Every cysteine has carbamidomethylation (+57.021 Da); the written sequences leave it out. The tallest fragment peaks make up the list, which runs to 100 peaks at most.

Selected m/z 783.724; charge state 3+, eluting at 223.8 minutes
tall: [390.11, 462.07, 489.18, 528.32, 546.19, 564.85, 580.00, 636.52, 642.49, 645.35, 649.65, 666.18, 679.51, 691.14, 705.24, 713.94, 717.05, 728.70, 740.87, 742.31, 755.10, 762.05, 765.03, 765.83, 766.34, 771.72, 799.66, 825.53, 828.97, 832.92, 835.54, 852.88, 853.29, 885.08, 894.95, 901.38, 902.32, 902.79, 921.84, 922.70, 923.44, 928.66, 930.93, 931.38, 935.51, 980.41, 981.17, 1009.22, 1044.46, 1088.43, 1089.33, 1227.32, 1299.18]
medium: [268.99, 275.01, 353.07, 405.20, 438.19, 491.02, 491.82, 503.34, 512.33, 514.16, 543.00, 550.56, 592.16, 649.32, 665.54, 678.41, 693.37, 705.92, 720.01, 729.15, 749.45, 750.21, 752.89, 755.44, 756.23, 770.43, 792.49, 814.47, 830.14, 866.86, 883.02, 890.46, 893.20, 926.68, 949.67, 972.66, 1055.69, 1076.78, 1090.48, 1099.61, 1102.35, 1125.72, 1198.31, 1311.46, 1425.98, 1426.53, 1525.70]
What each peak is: 390.11 is y(4); 489.18 is y(5) +V; 546.19 is y(6) +G; 645.35 is y(7) +V; 923.44 is y(9) +MF; 1125.72 is y(21)++; 491.02 is b(4); 592.16 is b(5) +T; 705.24 is b(6) +I; 1198.31 is b(11); 649.32 is b(12)++ +V; 1426.53 is b(13) +E; 713.94 is b(13)++; 853.29 is b(15)++ +MF; 902.79 is b(16)++ +V; 931.38 is b(17)++ +G; 980.41 is b(18)++ +V; 1009.22 is b(19)++ +G; 1044.46 is b(20)++ +A; 921.84 is b(17)-H2O++; 770.43 is b(14)-H2O++ or y(15)-H2O++; 792.49 is y(8) or b(7)
Interpretation: VPFFTISGSDFVEMFVGVGASR 90%
Modifications: none
Formula: C109H161N25O31S
Bond coverage: 13 of 21
Protein: ATP-dependent zinc metalloprotease FtsH (ftsH, Q8X9L0)
Protein positions: 211-232
Protein's organism: Escherichia coli
Residues the ladder does not order: P2-F4, S7-F11, M14-F15, S21-R22

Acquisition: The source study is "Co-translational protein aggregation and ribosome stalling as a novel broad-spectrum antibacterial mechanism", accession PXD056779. Species: Escherichia coli. The sample: material: cells. The proteins had been digested by trypsin. MS instrument: LTQ Orbitrap Elite. Expect fragment mass errors of up to 0.5 m/z.